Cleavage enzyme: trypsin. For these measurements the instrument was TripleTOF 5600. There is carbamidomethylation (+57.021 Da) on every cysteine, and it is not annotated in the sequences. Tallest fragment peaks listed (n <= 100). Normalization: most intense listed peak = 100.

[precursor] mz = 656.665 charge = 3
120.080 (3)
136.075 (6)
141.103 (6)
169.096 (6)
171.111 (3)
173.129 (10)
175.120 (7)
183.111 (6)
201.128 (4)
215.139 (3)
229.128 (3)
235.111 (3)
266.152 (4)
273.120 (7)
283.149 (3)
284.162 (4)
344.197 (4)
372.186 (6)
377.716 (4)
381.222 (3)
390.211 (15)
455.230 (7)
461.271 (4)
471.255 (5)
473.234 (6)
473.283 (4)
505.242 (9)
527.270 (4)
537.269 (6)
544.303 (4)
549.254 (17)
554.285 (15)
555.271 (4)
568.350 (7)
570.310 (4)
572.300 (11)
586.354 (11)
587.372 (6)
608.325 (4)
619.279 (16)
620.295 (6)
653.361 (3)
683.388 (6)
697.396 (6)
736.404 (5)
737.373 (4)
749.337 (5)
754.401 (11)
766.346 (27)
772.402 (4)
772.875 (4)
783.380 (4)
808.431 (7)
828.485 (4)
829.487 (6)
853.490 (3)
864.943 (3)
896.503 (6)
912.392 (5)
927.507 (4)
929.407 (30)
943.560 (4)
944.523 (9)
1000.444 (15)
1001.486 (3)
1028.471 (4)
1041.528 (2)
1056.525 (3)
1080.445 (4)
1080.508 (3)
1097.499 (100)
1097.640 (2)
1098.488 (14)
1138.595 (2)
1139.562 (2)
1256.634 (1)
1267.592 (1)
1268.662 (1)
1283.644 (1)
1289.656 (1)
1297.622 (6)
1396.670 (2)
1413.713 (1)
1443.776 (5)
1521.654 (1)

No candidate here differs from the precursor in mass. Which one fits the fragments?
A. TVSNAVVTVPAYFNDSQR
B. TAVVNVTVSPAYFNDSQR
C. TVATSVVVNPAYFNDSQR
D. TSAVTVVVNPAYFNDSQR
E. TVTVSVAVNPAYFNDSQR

Answer: A (TVSNAVVTVPAYFNDSQR).

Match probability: 99%
Fragment annotation: y1 (175.120), y3 (390.211), y4 (505.242), y5 (619.279), y6 (766.346), y7 (929.407), y8 (1000.444), y9 (1097.499), y9^2 (549.254), y11 (1297.622), y12 (1396.670), b5 (473.234), b6 (572.300), y7-NH3 (912.392), b2-H2O (183.111), b5-H2O (455.230), b6-H2O (554.285), b6-NH3 (555.271), b7-H2O (653.361), b8-H2O (754.401), b9-H2O (853.490), a2 (173.129), internal-PA-CO (141.103), internal-PA (169.096), internal-AV (171.111), internal-SNA (273.120), internal-VSNA (372.186), Imm-F (120.080), Imm-Y (136.075)